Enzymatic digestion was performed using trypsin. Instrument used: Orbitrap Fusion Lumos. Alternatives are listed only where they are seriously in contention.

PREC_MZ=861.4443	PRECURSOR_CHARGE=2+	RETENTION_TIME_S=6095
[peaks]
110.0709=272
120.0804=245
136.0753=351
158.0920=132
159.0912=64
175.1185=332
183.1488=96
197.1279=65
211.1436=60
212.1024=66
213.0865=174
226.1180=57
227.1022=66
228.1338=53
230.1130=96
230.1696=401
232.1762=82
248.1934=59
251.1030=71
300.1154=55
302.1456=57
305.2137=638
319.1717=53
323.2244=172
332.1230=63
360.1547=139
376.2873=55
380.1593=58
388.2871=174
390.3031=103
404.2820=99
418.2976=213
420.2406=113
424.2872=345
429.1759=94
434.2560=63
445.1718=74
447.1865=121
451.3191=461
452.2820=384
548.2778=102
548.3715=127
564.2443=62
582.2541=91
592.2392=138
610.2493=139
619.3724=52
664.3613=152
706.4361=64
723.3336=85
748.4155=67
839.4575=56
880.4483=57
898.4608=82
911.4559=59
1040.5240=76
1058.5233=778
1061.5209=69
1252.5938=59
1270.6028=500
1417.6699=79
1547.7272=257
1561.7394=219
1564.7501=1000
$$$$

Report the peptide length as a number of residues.
12 residues in total.

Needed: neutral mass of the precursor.
Subtract 1.00728 from the m/z and multiply the result by 2: 1720.874 Da.

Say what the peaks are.
120.0804 (F immonium), 136.0753 (Y immonium), 158.0920 (y1-NH3), 175.1185 (y1), 302.1456 (y3-NH3), 305.2137 (tag ion), 319.1717 (y3), 360.1547 (internal-PDF), 424.2872 (a1), 447.1865 (internal-PDFS), 452.2820 (b1), 548.2778 (y5), 610.2493 (internal-PDFSY), 664.3613 (b3), 723.3336 (internal-PDFSYI), 880.4483 (b5-H2O), 898.4608 (b5), 911.4559 (y8), 1058.5233 (y9), 1061.5209 (b6), 1252.5938 (y11-H2O), 1270.6028 (y11)

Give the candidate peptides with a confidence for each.
- [+304.2071]-FPDFSYITQSGR, near certain

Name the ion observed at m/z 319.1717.
That peak, m/z 319.1717, is y3: the last 3 residues (SGR), charge 1+.

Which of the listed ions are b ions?
b1, b3, b5 and b6.